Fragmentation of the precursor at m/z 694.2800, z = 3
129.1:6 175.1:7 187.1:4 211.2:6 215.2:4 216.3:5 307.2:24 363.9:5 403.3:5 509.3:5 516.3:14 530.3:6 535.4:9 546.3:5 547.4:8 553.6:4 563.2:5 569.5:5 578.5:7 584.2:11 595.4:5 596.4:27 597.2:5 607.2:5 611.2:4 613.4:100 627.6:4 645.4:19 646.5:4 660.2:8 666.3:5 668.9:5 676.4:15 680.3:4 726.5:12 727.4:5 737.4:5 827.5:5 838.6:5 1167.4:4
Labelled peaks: [(175.1, "y1"), (403.3, "y3"), (516.3, "y4"), (613.4, "y5"), (307.2, "y5^2"), (726.5, "y6"), (363.9, "y6^2"), (827.5, "y7"), (607.2, "b5"), (1167.4, "b9"), (584.2, "b9^2"), (595.4, "y5-H2O"), (596.4, "y5-NH3"), (645.4, "y11-H2O^2"), (509.3, "b5-H3PO4"), (676.4, "b6-H3PO4"), (535.4, "b9-H3PO4^2"), (597.2, "y5-NH3 13C"), (727.4, "y6 13C")]
Leading candidate: SQS[+79.9663]SHS[+79.9663]YDDSTLPLIDR
How sure: long shot
Also possible: SQSS[+79.9663]HS[+79.9663]YDDSTLPLIDR [long shot]; S[+79.9663]QSSHS[+79.9663]YDDSTLPLIDR [long shot]; SQS[+79.9663]S[+79.9663]HSYDDSTLPLIDR [long shot]
Localization is not certain.
Measured neutral mass: 2079.818 Da

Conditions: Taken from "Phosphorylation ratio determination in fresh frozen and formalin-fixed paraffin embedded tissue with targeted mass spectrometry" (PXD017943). Material from Homo sapiens was analysed. Recorded for this sample: material: fresh frozen brain tissue; clinical group: glioblastoma multiforme. The instrument in this experiment was Orbitrap Fusion Lumos. MS2 resolution: low (0.5 m/z tolerance).